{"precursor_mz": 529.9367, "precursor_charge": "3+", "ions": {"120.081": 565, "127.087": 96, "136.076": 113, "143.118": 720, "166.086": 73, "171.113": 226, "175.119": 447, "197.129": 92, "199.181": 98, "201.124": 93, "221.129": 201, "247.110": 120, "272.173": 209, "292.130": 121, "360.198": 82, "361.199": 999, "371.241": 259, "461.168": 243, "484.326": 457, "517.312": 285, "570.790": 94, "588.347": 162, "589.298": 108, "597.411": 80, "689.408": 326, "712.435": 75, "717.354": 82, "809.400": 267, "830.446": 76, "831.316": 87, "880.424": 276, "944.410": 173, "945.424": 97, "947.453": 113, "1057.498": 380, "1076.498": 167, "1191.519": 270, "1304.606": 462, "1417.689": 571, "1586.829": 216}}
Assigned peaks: 143.12: a2 | 171.11: b2 | 175.12: y1 | 361.20: y2 | 947.45: y6 | 1076.50: y7 | 1191.52: y8 | 1304.61: y9 | 1417.69: y10
Best hit: GLLLDEWREDWR
P(correct): 99%
Elemental formula: C72H106N20O21 | Calculated mass: 1586.7841 Da | Mass error: +2.6 ppm | Share of listed intensity explained: 41%

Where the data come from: The sample was prepared from Enterobacter cloacae. Experimental condition: strain: ATCC 23355; material: cell lysate; extract: streptavidin enrichment of click-labelled proteins. Digested with trypsin. Instrument of acquisition: Q Exactive Plus. The peak lists were processed by MaxQuant, which moves fragments of known charge to their 1+ m/z.